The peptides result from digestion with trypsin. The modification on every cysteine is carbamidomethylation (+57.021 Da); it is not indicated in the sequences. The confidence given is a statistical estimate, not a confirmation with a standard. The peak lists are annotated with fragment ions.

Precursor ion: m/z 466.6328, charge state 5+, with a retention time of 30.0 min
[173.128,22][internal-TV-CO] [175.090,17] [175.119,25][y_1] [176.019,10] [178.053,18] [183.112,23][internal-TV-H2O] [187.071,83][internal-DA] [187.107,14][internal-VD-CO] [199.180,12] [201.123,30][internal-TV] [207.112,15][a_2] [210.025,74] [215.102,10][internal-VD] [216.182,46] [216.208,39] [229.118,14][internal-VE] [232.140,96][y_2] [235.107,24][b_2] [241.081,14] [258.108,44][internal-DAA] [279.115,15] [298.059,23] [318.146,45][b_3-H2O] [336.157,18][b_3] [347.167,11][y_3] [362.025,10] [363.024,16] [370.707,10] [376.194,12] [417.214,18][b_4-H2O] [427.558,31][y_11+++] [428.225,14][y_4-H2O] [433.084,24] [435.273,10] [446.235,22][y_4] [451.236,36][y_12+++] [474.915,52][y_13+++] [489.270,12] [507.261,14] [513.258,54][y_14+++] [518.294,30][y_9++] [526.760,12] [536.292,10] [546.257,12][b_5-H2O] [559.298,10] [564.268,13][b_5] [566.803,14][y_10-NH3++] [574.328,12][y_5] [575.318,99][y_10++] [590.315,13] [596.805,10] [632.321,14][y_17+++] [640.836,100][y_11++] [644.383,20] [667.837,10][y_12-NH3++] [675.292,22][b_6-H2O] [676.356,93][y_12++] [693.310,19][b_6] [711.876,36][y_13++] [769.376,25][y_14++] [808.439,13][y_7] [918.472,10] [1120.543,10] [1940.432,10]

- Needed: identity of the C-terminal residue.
  It is arginine (R).

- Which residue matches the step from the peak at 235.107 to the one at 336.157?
  Observed 101.050, residue mass 101.048, matched to threonine (T).

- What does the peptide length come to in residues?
  Its length is 21 residues.

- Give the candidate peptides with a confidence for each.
  1. YATVEEVDAAMNARPHKVDGR (prob. 99%)